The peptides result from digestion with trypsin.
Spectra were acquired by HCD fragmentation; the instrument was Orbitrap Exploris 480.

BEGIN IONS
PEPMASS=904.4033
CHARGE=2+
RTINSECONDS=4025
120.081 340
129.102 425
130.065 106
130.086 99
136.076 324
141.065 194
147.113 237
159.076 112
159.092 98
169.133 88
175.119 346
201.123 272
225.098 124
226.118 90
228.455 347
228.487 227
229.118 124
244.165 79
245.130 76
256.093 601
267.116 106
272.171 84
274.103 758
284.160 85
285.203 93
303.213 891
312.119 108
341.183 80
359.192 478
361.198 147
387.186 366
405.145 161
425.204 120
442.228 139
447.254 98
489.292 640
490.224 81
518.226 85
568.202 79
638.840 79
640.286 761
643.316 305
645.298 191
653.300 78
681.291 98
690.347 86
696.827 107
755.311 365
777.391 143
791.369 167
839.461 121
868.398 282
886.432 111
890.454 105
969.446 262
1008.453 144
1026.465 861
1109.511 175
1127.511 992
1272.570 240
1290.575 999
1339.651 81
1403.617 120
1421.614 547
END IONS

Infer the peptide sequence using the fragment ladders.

From precursor m/z 904.4033 and charge 2+, the neutral mass comes to 1806.792 Da.

y series, read from the C-terminus, beginning at water plus a proton (19.018):
y1 147.113: +128.095 = K
y2 303.213: +156.100 = R
y3 489.292: +186.079 = W
y4 640.286: +150.994 = C(+47.98)
y5 755.311: +115.025 = D
y6 868.398: +113.087 = L/I
y7 969.446: +101.048 = T
y8 1026.465: +57.019 = G
y9 1127.511: +101.046 = T
y10 1290.575: +163.064 = Y
y11 1421.614: +131.039 = M
End of the y ladder to MH+: 386.19 = a gap of unknown composition

For the b series, read from the N-terminus and start from a proton (1.007):
b2 159.076: +158.069 = a gap (could be A + S, or G + T, in either order)
b3 274.103: +115.027 = D
b4 387.186: +113.083 = L/I
b5 518.226: +131.040 = M
b6 681.291: +163.065 = Y

These singly charged ions give only part of the sequence: (158.069 Da)DLMYTGTLDC[Trioxidation]WRK. L stands for leucine or isoleucine, which have the same mass.

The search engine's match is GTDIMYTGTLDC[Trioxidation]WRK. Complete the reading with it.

The gap of 158.069 is GT, calculated 158.069.
Calculated mass 1806.792 Da; observed 1806.792 Da.

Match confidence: 90%
Peak assignments: 129.102 is y1-H2O+; 130.086 is y1-NH3+; 136.076 is immonium Y; 141.065 is b2-H2O+; 147.113 is y1+; 159.076 is b2+; 159.092 is immonium W; 201.123 is internal DI-CO; 229.118 is internal DI; 245.130 is internal IM; 256.093 is b3-H2O+; 274.103 is b3+; 285.203 is y2-H2O+; 303.213 is y2+; 359.192 is a4+; 387.186 is b4+; 489.292 is y3+; 518.226 is b5+; 640.286 is y4+; 681.291 is b6+; 755.311 is y5+; 868.398 is y6+; 969.446 is y7+; 1008.453 is y8-H2O+; 1026.465 is y8+; 1109.511 is y9-H2O+; 1127.511 is y9+; 1272.570 is y10-H2O+; 1290.575 is y10+; 1403.617 is y11-H2O+; 1421.614 is y11+